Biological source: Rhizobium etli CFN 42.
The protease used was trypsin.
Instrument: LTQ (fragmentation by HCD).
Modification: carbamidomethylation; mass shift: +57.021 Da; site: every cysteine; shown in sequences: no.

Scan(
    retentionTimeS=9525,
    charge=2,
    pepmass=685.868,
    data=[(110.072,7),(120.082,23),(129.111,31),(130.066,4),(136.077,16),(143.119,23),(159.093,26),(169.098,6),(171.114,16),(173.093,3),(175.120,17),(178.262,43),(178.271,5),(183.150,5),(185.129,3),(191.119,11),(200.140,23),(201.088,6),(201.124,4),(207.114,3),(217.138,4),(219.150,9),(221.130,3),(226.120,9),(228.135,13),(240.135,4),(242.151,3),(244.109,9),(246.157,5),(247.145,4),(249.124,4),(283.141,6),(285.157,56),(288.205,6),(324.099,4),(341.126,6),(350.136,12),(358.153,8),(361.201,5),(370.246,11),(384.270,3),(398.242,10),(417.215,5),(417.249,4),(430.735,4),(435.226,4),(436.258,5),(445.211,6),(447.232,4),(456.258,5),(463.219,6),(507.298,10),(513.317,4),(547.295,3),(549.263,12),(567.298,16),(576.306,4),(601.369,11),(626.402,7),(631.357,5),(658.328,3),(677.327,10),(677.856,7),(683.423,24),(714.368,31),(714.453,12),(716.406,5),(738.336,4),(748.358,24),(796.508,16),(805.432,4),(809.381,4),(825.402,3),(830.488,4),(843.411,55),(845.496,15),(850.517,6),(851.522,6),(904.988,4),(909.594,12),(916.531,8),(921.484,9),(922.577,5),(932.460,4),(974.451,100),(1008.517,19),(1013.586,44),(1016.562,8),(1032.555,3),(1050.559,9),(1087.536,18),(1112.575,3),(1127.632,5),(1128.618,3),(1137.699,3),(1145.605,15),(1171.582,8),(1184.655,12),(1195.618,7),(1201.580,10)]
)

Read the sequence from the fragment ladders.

Taking the precursor at m/z 685.868 with its charge of 2+, we get a neutral mass of 1369.721 Da.

The y ions, taken from the C-terminus, build up from water plus a proton (19.018):
y1 175.120: +156.102 = R
y3 417.249: +242.129 = a gap (could be E + L/I, or K + N, in either order)
y5 601.369: +184.120 = a gap (could be A + L/I, in either order)
y6 714.453: +113.084 = L/I
y7 845.496: +131.043 = M
y8 916.531: +71.035 = A
y9 1013.586: +97.055 = P
y10 1127.632: +114.046 = N
y11 1184.655: +57.023 = G
Beyond the last y ion, up to the whole peptide (MH+): 186.07 = W

The b series goes from the N-terminus, and its starting value is a proton (1.007):
b2 244.109: +243.102 = a gap (could be D + Q, or E + N, or G + W, in either order)
b3 358.153: +114.044 = N

That gives WGNPAML<gap 184.120><gap 242.129>R; these steps do not settle the rest. L stands for leucine or isoleucine, which have the same mass.

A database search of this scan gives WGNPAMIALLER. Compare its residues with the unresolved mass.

The gap of 184.120 is AL, calculated 184.121.
The gap of 242.129 is LE, calculated 242.127.
Total: 1369.718 Da calculated, 1369.721 Da from the precursor.

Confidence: confident
Explained peaks:
y9+: 1013.586
imm(W): 159.093
y1+: 175.120
y7+: 845.496
y11+: 1184.655
y6+: 714.453
y5+: 601.369
y9++: 507.298
b10-NH3+: 1050.559
b2+: 244.109
b3+: 358.153
y8+: 916.531
b3-NH3+: 341.126
y10+: 1127.632
y3+: 417.249
Likely also present: AYDILIGPGLIAR [z=2] - y2+ 246.157, b3+ 350.136, b4+ 463.219, b5+ 576.306, y6+ 626.402, y7+ 683.423, y8+ 796.508, y9+ 909.594, y11+ 1137.699